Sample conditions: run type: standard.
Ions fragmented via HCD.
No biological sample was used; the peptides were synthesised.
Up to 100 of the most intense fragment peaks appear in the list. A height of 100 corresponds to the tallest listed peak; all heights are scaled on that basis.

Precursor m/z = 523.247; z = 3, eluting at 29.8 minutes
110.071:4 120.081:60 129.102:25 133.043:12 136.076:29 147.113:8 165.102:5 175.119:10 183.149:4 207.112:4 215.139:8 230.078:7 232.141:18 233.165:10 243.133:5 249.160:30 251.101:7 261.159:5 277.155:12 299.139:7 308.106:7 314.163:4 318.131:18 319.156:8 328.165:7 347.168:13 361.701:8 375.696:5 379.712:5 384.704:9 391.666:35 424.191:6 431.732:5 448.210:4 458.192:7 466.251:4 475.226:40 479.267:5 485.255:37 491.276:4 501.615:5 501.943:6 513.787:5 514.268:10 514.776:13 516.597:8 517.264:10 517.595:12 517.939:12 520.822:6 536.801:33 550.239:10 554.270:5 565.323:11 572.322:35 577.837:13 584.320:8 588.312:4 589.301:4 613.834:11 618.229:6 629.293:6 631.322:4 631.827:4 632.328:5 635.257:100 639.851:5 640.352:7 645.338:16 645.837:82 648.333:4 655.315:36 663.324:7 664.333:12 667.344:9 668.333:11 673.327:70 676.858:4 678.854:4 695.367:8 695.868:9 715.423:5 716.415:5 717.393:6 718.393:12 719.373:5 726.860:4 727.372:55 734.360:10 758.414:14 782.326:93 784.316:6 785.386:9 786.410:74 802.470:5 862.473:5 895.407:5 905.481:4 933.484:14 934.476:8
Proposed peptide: DRGVGSTLFC(+57.02)QDGR (confidence 0.99)
Modifications: carbamidomethylation on C10
Chemical formula: C63H102N22O23S
Theoretical neutral mass: 1566.7209 Da
Cleavages seen: 8 of 13
Measured neutral mass: 1566.719 Da
Order taken from the database: R2-T7
Assignments:
| m/z | ion |
|---|---|
| 120.08 | imm(F) |
| 133.04 | imm(C(cam)) |
| 175.12 | y1 |
| 215.14 | internal TL |
| 232.14 | y2 |
| 233.17 | internal LF-CO |
| 261.16 | internal LF |
| 308.11 | internal FC(+57.02) |
| 318.13 | y5^2+ |
| 328.17 | b7-H2O^2+ |
| 347.17 | y3 |
| 384.70 | b8-H2O^2+ |
| 391.67 | y6^2+ |
| 448.21 | y7^2+ |
| 475.23 | y4 |
| 554.27 | b6-H2O |
| 618.23 | y5-NH3 |
| 635.26 | y5 |
| 655.32 | b7-H2O |
| 673.33 | b7 |
| 726.86 | y13^2+ |
| 758.41 | a8 |
| 782.33 | y6 |
| 786.41 | b8 |
| 895.41 | y7 |
| 905.48 | a9 |
| 933.48 | b9 |